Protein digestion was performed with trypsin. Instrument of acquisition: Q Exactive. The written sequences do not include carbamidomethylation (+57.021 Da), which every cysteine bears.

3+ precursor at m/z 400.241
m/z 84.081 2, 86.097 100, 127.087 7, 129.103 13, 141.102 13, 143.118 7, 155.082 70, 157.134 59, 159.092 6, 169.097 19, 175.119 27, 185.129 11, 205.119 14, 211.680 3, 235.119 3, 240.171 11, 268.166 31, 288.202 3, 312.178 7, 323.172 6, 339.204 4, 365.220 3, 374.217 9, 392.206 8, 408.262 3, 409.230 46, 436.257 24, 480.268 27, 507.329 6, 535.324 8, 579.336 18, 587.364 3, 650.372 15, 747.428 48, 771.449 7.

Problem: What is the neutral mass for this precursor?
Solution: (m/z − 1.00728) × 3 = 1197.701 Da.

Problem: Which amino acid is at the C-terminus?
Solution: R, that is, arginine.

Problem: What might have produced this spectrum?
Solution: ALPGIPAVAPHR
ID confidence: 99%

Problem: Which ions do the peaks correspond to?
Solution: 86.10 is Imm-L/I, 155.08 is PG internal, 157.13 is a2, 747.43 is y7, 409.23 is y3, 268.17 is LPG internal, 480.27 is y4, 175.12 is y1, 436.26 is PGIPA internal, 169.10 is PA internal, 579.34 is y5, 650.37 is y6, 205.12 is y3++, 141.10 is PA-CO internal, 185.13 is b2, 374.22 is y7++, 535.32 is PGIPAV internal, 392.21 is y3-NH3, 312.18 is y2, 127.09 is PG-CO internal, 339.20 is b4, 235.12 is PH internal, 365.22 is PGIP internal

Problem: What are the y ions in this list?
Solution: y1, y2, y3, y4, y5, y6 and y7.

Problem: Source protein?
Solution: Ribosomal protein L34, putative (BN1205_068510, B9PMZ3), residues 50 to 61.

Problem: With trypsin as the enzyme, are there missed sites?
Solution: None present.

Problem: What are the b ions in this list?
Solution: b2 and b4.